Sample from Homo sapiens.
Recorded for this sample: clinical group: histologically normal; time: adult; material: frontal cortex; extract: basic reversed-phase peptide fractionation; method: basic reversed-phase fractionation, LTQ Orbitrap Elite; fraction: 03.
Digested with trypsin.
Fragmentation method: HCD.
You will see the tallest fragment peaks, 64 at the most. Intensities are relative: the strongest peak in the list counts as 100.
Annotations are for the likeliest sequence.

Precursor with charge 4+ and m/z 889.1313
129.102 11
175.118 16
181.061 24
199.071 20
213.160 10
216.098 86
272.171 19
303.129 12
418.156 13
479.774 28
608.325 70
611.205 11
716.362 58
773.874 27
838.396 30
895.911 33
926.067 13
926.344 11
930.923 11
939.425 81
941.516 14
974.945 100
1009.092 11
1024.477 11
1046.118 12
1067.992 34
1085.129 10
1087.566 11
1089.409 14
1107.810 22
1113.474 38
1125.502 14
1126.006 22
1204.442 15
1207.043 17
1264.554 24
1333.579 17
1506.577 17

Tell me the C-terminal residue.
R = arginine.

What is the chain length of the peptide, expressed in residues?
Peptide length = 32 residues.

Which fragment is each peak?
  175.118 y1+
  479.774 y9++
  608.325 y11++
  716.362 y13++
  773.874 y14++
  838.396 y15++
  895.911 y16++
  939.425 y17++
  974.945 y18++
  1024.477 y19++
  1067.992 y20++
  1125.502 y21++
  1207.043 y22++
  1264.554 y23++
  1046.118 y28+++
  1113.474 y30+++
  216.098 b2+
  303.129 b3+
  418.156 b4+
  941.516 y9-NH3+
  199.071 b2-NH3+
  1126.006 y21++ 13C

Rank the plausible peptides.
SQSDLDDQHDYDSVASDEDTDQEPLRSTGATR [99%]